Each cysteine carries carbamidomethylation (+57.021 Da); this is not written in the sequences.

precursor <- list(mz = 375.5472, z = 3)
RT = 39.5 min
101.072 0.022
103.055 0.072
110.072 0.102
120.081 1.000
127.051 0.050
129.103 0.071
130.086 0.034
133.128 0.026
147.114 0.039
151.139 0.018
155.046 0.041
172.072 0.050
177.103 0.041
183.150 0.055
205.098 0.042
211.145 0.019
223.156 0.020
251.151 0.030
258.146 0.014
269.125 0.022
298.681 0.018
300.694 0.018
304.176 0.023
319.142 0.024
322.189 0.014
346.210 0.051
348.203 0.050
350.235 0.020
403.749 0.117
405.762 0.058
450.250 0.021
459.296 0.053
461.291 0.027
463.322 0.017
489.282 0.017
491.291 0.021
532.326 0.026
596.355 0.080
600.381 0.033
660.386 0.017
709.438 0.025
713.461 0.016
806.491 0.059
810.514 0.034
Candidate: FGNPLHIAQK 0.99
Modifications: none
Formula: C52H81N15O13
Theoretical neutral mass: 1123.6138 Da
From protein: Nuclear factor related to kappa-B-binding protein (NFRKB, Q6P4R8)
Position in protein: 100-109
Measured neutral mass: 1123.620 Da
Residues whose order the peaks leave open: A8-Q9
What each peak is: imm Q = 101.072 | imm H = 110.072 | imm F = 120.081 | y1-H2O = 129.103 | y1-NH3 = 130.086 | y1 = 147.114 | int GN = 172.072 | a2 = 177.103 | int PL-CO = 183.150 | b2 = 205.098 | int PL = 211.145 | int LH-CO = 223.156 | int LH = 251.151 | y2-NH3 = 258.146 | int GNP = 269.125 | y5^2+ = 298.681 | b3 = 319.142 | int HIA = 322.189 | y3 = 346.210 | int PLH = 348.203 | y7^2+ = 403.749 | int HIAQ = 450.250 | y4 = 459.296 | int PLHI = 461.291 | y9^2+ = 489.282 | int PLHIA = 532.326 | y5 = 596.355 | int PLHIAQ = 660.386 | y6 = 709.438 | y7 = 806.491

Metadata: The sample is from Homo sapiens. Sample conditions: extract: whole proteome; method: triplex SILAC (light/medium/heavy), basic reversed-phase fractionation, Q Exactive; silac mix: light DMSO, medium lenalidomide 1 uM, heavy lenalidomide 10 uM; fraction: 13. The sample was digested using trypsin. Fragmentation method: HCD.